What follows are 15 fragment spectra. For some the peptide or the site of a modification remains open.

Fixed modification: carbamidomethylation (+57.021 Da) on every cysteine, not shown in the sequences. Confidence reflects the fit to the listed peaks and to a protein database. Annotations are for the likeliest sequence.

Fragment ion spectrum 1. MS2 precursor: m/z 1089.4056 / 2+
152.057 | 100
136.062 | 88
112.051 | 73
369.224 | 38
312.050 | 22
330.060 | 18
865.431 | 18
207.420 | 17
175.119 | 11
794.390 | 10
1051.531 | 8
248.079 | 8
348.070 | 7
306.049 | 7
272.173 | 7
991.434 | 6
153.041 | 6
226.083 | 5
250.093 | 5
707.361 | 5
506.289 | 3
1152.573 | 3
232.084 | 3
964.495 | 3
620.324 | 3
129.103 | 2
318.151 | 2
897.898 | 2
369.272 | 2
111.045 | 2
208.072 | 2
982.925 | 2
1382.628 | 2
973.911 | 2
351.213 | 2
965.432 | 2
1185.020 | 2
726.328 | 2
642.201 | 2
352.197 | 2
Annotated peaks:
369.224 y3
865.431 y8
175.119 y1
794.390 y7
1051.531 y10
272.173 y2
707.361 y6
506.289 y4
1152.573 y11
964.495 y9
620.324 y5
1382.628 y13
351.213 y3-H2O
726.328 y14-H3PO4(2+)
352.197 y3-NH3
Peptide call: S(+79.97)TTGSDS(+79.97)DDTSVASSNHPPR, probability 0.45 or ST(+79.97)TGSDS(+79.97)DDTSVASSNHPPR, probability 0.20 or STT(+79.97)GSDS(+79.97)DDTSVASSNHPPR, probability 0.15 or STTGS(+79.97)DS(+79.97)DDTSVASSNHPPR, probability 0.10
The site of the modification is ambiguous.

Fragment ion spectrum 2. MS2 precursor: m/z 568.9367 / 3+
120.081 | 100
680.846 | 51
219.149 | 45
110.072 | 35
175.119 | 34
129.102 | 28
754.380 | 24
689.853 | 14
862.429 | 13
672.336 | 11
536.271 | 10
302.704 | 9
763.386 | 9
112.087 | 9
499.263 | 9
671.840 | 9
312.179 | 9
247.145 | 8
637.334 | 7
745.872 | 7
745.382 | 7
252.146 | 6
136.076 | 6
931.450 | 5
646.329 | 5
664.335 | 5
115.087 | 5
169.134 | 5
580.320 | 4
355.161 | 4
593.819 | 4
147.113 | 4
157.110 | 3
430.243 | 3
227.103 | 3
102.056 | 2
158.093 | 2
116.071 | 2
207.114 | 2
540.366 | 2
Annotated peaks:
120.081 imm. F
680.846 y12-H3PO4(2+)
219.149 a2
110.072 imm. H
175.119 y1
754.380 y13-H3PO4(2+)
862.429 y7
536.271 y4
112.087 imm. R-NH3
312.179 y2
247.145 b2
637.334 y11-H3PO4(2+)
931.450 y8-H3PO4
664.335 y5
593.819 y10-H3PO4(2+)
157.110 y1-H2O
430.243 internal SSVR
158.093 y1-NH3
Peptide call: VFSSVRS(+79.97)PTQSHHR, probability 0.95
PTMs: phosphorylation on S7

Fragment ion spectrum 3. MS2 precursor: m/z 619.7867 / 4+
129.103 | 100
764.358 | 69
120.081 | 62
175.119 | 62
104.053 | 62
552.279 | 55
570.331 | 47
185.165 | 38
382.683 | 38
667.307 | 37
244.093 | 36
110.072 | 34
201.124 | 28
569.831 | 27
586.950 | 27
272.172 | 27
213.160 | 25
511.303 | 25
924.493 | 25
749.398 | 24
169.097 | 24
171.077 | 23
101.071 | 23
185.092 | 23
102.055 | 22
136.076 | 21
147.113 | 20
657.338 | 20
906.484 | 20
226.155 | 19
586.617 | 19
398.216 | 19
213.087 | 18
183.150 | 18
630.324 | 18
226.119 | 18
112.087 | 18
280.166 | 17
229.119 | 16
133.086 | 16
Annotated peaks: no ion series assigned
Peptide call: no confident match

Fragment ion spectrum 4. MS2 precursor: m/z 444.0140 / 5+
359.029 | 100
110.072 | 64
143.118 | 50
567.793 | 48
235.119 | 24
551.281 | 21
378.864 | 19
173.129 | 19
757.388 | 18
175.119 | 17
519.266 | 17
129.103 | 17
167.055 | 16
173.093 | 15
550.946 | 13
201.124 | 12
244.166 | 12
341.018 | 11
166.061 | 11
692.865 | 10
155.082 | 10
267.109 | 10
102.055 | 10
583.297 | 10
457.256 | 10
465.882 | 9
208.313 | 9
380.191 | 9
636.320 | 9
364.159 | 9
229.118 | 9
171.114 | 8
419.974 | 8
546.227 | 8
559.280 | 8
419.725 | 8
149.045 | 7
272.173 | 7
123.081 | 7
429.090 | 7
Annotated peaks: no ion series assigned
Peptide call: none found

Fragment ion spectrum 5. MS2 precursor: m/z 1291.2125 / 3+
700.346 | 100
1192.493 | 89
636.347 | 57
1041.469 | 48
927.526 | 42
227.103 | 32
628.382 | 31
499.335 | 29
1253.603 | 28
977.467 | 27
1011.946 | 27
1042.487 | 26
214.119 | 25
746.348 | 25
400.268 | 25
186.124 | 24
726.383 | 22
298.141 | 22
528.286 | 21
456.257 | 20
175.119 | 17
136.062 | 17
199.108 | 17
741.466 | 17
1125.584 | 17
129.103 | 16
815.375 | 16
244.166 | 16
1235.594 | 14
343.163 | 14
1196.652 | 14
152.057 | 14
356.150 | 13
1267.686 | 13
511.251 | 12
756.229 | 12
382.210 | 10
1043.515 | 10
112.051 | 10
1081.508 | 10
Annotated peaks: no ion series assigned
Peptide call: no confident match

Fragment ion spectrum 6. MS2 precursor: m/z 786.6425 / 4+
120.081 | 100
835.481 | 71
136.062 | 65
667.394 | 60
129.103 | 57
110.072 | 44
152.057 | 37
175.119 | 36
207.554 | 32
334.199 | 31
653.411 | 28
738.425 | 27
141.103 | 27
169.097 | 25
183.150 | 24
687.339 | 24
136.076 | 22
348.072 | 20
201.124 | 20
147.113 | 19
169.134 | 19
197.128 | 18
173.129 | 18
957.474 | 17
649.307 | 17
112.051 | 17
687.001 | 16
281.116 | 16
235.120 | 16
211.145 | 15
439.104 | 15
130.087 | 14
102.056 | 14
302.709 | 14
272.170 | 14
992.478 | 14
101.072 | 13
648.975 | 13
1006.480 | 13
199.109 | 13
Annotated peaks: no ion series assigned
Peptide call: no peptide assigned

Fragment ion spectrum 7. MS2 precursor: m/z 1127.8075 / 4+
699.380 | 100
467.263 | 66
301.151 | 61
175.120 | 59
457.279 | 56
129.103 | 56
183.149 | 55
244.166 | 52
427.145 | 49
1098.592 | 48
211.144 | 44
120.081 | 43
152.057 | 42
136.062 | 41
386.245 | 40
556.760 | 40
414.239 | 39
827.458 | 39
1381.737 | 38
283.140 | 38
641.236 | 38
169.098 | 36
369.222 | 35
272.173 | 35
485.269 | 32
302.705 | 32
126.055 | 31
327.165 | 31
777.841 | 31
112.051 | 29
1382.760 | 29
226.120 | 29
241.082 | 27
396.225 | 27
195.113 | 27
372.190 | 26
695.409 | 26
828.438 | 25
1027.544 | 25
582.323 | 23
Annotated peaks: no ion series assigned
Peptide call: unassigned

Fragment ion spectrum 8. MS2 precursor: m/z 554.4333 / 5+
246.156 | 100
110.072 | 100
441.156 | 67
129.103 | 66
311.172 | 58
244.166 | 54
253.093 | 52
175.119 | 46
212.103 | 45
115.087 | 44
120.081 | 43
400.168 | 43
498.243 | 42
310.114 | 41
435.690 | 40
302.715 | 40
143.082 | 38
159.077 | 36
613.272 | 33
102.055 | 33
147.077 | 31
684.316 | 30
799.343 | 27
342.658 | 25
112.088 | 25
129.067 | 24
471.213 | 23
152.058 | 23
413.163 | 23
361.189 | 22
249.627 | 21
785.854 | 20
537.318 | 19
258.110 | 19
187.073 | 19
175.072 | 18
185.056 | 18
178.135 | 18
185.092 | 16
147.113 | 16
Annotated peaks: no ion series assigned
Peptide call: none found

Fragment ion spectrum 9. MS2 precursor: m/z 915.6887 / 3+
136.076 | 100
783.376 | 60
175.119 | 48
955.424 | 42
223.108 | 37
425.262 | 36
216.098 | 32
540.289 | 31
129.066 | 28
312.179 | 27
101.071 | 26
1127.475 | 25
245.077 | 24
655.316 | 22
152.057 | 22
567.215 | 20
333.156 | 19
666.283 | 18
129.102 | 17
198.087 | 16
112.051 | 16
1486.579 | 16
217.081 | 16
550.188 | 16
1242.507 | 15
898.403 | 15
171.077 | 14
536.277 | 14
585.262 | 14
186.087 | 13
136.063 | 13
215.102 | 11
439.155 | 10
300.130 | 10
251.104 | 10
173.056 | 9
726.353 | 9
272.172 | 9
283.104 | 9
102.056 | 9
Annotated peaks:
136.076 imm. Y
783.376 y7
175.119 y1
955.424 y9
223.108 internal SY-CO
425.262 y3
216.098 b3
540.289 y4
129.066 b2
312.179 y2
101.071 a2
1127.475 y11
245.077 internal DE
655.316 y5
198.087 b3-H2O
1486.579 y14
217.081 internal DE-CO
1242.507 y12
898.403 y8
186.087 internal GQ
215.102 internal VD
300.130 internal NGQ
251.104 internal SY
173.056 internal DG
726.353 y6
102.056 imm. E
Peptide call: GASYSS(+79.97)ENGQVVDEDGDGDGADDLHR, probability 0.60 or GASYS(+79.97)SENGQVVDEDGDGDGADDLHR, probability 0.30 or GAS(+79.97)YSSENGQVVDEDGDGDGADDLHR, probability 0.10
The site of the modification is ambiguous.

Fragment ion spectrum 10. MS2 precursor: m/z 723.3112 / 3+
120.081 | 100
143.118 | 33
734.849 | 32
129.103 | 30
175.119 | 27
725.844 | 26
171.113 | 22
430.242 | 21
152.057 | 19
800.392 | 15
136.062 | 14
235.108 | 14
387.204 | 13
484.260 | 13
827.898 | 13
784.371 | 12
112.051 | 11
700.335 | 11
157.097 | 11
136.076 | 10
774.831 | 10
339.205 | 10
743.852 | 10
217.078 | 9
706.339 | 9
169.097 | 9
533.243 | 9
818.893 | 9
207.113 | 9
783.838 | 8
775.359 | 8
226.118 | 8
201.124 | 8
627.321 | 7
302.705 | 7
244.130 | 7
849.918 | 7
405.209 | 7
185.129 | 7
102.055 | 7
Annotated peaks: no ion series assigned
Peptide call: no peptide assigned

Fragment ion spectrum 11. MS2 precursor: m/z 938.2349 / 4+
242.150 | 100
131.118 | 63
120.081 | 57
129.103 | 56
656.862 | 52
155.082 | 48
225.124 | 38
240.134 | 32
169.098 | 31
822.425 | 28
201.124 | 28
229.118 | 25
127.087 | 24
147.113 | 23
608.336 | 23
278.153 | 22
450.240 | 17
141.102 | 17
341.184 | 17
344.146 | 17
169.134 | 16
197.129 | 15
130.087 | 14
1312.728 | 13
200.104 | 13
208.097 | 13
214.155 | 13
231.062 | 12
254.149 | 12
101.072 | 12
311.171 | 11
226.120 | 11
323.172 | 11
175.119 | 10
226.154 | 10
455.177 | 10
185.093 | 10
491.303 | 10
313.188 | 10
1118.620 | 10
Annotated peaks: no ion series assigned
Peptide call: no confident match

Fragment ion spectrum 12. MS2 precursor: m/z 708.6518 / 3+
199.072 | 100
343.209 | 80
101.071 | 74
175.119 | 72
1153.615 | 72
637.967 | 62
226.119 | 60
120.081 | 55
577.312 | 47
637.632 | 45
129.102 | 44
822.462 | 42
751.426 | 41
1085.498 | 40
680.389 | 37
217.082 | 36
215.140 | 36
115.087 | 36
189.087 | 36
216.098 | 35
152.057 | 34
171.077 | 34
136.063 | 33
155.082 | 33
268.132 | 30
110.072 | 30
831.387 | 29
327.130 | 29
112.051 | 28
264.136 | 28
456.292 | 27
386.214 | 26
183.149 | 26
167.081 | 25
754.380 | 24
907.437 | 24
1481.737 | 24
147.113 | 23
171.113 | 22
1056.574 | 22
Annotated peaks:
199.072 b2-H2O
343.209 y3
101.071 imm. Q
175.119 y1
1153.615 y11
120.081 imm. F
577.312 y11(2+)
822.462 y8
751.426 y7
680.389 y6
217.082 b2
189.087 a2
216.098 internal QS
110.072 imm. H
327.130 b3-H2O
456.292 y4
754.380 y15-H3PO4(2+)
1056.574 y10
Peptide call: DTQSSS(+79.97)PTSPSFAASHLPAR, probability 0.55 or DTQSSSPTS(+79.97)PSFAASHLPAR, probability 0.30
The site of the modification is ambiguous.

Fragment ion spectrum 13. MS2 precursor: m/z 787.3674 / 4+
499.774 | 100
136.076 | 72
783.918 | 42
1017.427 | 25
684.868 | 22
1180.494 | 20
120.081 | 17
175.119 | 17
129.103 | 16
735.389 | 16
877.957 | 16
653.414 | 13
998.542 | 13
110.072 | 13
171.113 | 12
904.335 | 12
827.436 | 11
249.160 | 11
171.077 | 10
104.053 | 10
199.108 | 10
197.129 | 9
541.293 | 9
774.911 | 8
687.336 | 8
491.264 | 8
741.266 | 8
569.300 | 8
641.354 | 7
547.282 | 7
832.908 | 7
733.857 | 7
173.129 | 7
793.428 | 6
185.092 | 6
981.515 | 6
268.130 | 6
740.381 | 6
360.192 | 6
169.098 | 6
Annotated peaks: no ion series assigned
Peptide call: unidentified

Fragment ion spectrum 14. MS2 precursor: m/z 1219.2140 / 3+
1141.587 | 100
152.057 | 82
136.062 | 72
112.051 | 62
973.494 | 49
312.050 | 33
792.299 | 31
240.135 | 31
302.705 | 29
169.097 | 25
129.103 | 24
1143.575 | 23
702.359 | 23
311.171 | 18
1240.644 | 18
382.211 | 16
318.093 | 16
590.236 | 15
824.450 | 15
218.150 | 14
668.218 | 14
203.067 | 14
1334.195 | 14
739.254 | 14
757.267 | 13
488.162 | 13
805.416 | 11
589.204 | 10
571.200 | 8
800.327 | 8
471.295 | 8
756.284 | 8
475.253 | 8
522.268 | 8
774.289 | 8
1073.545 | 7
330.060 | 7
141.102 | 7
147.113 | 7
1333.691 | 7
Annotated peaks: no ion series assigned
Peptide call: unknown

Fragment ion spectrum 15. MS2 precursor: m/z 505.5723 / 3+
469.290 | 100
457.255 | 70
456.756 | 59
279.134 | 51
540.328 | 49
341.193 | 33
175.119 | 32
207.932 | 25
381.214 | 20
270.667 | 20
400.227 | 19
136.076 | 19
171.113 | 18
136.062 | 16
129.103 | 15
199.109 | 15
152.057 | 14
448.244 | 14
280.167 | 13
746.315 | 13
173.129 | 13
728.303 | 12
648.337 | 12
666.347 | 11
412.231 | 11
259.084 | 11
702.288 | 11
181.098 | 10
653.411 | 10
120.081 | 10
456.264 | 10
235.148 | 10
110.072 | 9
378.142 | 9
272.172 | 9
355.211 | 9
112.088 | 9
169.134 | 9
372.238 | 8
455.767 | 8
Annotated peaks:
469.290 y4-H3PO4
540.328 y5-H3PO4
381.214 b4-H3PO4
270.667 y5-H3PO4(2+)
129.103 y1-H2O
280.167 b3-H3PO4
746.315 b7-H2O
666.347 b7-H3PO4
181.098 b2-H3PO4
653.411 y6-H3PO4
235.148 y4-H3PO4(2+)
378.142 b3
112.088 imm. R-NH3
372.238 y3-H3PO4
Peptide call: T(+79.97)PVTPTSIAPS(+79.97)RK, probability 0.60 or TPVT(+79.97)PTSIAPS(+79.97)RK, probability 0.30
The site of the modification is ambiguous.

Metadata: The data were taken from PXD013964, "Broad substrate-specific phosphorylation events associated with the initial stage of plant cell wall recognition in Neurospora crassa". Species: Neurospora crassa. Mass spectrometer used: Q Exactive.